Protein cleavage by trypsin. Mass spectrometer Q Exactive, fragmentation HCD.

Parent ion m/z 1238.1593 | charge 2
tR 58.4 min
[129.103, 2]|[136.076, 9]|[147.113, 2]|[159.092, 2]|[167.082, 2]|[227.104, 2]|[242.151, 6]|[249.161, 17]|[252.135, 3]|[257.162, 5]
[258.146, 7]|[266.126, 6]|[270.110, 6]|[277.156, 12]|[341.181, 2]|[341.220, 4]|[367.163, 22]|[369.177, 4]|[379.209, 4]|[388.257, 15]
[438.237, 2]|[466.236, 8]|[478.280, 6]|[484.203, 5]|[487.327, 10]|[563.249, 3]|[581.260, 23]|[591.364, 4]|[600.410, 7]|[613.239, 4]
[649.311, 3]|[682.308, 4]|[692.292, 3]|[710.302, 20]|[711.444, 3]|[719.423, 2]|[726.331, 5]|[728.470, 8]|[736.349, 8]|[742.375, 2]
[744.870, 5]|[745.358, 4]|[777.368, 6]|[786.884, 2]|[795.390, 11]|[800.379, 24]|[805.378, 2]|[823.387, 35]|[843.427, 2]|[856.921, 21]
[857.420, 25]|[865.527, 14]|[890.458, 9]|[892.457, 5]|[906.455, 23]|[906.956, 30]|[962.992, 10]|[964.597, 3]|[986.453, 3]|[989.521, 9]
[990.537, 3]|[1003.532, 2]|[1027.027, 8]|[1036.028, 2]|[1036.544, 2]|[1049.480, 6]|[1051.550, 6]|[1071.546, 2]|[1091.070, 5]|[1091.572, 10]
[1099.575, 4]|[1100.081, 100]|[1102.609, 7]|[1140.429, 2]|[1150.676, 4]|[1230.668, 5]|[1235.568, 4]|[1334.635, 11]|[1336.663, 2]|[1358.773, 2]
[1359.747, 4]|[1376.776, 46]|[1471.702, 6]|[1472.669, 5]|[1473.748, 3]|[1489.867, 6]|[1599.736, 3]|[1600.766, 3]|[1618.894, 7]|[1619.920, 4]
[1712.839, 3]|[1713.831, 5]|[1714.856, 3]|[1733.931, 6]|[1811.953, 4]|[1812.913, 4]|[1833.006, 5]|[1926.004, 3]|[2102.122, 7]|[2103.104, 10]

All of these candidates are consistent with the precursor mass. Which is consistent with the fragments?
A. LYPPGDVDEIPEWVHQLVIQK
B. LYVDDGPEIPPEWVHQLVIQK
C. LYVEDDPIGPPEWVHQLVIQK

(A)
b and y ions with a match: 20 for A, 11 for B and 11 for C.

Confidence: secure, 99%
Identified fragments: 147.113 is y1 +K | 388.257 is y3 +IQ | 487.327 is y4 +V | 600.410 is y5 +L | 728.470 is y6 +Q | 865.527 is y7 +H | 964.597 is y8 +V | 1150.676 is y9 +W | 1376.776 is y11 +PE | 1489.867 is y12 +I | 1618.894 is y13 +E | 1733.931 is y14 +D | 1833.006 is y15 +V | 2102.122 is y18 +PGD | 1051.550 is y18^2 | 1100.081 is y19^2 +P | 277.156 is b2 +LY | 742.375 is b7 | 857.420 is b8 +D | 986.453 is b9 +E | 129.103 is y1-H2O | 257.162 is y2-H2O | 258.146 is y2-NH3 | 711.444 is y6-NH3 | 1358.773 is y11-H2O | 1359.747 is y11-NH3 | 1091.070 is y19-H2O^2 | 1091.572 is y19-NH3^2 | 1036.028 is b18-NH3^2 | 249.161 is a2 | 227.104 is int(PE) | 242.151 is int(QL) | 252.135 is int(PPG) | 266.126 is int(HQ) | 270.110 is int(PGD) | 341.220 is int(QLV) | 367.163 is int(PPGD) | 369.177 is int(PGDV) | 379.209 is int(HQL) | 478.280 is int(VHQL) | 484.203 is int(PGDVD) | 581.260 is int(PPGDVD) | 649.311 is int(PEWVH) | 777.368 is int(PEWVHQ) | 136.076 is imm Y | 159.092 is imm W